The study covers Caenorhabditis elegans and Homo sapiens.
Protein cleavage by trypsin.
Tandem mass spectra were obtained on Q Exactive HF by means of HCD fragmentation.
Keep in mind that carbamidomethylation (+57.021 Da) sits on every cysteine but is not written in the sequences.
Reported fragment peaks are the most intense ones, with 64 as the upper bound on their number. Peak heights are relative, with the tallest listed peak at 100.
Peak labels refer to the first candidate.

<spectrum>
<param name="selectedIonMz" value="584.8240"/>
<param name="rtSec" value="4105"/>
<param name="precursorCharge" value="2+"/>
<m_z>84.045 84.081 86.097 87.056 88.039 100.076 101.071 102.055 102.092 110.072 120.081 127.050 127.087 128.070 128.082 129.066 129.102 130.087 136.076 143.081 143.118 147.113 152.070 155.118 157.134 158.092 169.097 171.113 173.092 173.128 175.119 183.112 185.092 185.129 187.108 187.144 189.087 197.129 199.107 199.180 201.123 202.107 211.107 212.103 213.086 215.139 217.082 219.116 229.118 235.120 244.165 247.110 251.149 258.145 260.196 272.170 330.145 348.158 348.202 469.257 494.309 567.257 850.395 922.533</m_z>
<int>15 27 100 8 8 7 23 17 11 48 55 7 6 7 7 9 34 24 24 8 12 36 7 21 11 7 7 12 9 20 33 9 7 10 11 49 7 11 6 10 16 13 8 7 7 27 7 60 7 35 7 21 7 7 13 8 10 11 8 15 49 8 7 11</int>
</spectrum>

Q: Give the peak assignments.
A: 147.113 [y1 +K], 260.196 [y2 +I], 494.309 [y4 +PH], 922.533 [y8], 247.110 [b2 +M(ox)V], 348.158 [b3 +T], 129.102 [y1-H2O], 130.087 [y1-NH3], 183.112 [b2-CH4SO], 330.145 [b3-H2O], 219.116 [a2], 348.202 [internal-PHI], 84.081 [immonium K-NH3], 86.097 [immonium L/I], 88.039 [immonium D], 110.072 [immonium H]

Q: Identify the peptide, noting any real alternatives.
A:
- M(ox)VTIVDPHIK (99%)